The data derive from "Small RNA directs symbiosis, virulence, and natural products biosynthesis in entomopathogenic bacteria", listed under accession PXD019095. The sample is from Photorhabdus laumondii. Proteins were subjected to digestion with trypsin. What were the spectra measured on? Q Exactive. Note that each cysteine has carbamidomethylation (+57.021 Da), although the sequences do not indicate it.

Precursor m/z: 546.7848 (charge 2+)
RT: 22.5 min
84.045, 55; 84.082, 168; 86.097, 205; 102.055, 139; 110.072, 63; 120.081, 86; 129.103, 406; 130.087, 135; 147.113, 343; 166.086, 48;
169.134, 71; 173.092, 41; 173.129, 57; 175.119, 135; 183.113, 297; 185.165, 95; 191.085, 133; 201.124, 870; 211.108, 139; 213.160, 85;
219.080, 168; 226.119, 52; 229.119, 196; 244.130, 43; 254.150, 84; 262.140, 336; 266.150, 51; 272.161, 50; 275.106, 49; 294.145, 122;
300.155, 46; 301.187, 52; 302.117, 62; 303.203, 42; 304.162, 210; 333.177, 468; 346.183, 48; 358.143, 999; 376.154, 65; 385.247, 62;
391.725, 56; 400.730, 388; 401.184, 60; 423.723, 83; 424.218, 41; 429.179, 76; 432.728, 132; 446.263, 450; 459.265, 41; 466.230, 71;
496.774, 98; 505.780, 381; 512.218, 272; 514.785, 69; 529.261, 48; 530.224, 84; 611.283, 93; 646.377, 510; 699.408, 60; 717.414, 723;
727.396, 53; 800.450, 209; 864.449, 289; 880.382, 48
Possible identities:
1) EVM(ox)ATVLADK (0.99)
Chemical formula: C46H81N11O17S; Calculated monoisotopic mass: 1091.5533 Da; Error: +1.6 ppm; Intensity explained: 76%; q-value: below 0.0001; Taxon: Photorhabdus laumondii; Residues whose order the peaks leave open: E1-V2, T5-V6
What each peak is:
- 84.045: imm E-18
- 84.082: imm K-17
- 86.097: imm L/I
- 102.055: a1
- 129.103: y1-18
- 130.087: y1-17
- 147.113: y1
- 173.092: int AT
- 185.165: int VL-28
- 191.085: int M(ox)A-28
- 201.124: a2
- 211.108: b2-18
- 213.160: int VL
- 219.080: int M(ox)A
- 229.119: b2
- 244.130: y2-18
- 254.150: int ATV-18
- 262.140: y2
- 272.161: int ATV
- 300.155: int LAD
- 333.177: y3
- 358.143: b3-18
- 376.154: b3
- 385.247: int ATVL
- 400.730: y8-64(2+)
- 423.723: y8-18(2+)
- 424.218: y8-17(2+)
- 429.179: b4-18
- 432.728: y8(2+)
- 446.263: y4
- 514.785: precursor-64(2+)
- 530.224: b5-18
- 646.377: y6
- 699.408: y7-18
- 717.414: y7
- 800.450: y8-64
- 864.449: y8